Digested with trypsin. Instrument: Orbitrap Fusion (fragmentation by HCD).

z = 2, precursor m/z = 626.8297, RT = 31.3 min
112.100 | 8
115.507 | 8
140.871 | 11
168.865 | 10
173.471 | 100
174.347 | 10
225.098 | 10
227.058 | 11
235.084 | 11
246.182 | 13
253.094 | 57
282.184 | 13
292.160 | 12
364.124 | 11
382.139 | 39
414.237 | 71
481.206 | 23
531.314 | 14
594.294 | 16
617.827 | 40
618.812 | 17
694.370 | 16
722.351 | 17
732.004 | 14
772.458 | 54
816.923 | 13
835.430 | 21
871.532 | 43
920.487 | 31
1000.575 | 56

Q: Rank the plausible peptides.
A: DHEVIQIGDVK (99%)

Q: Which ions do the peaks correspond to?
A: 253.09 [b2], 1000.58 [y9], 772.46 [y7], 871.53 [y8], 617.83 [parent-18^2+], 382.14 [b3], 481.21 [b4], 835.43 [b7], 722.35 [b6], 594.29 [b5], 531.31 [y5], 246.18 [y2], 235.08 [b2-18], 364.12 [b3-18], 225.10 [a2]

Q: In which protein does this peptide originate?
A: hydroxyacylglutathione hydrolase (glo2, B6JYD6), residues 100 to 110.

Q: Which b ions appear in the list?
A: b2, b3, b4, b5, b6 and b7.

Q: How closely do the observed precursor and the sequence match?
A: That is an error of -0.9 ppm, since the calculated m/z is 626.8302.

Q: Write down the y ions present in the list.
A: y2, y5, y7, y8 and y9.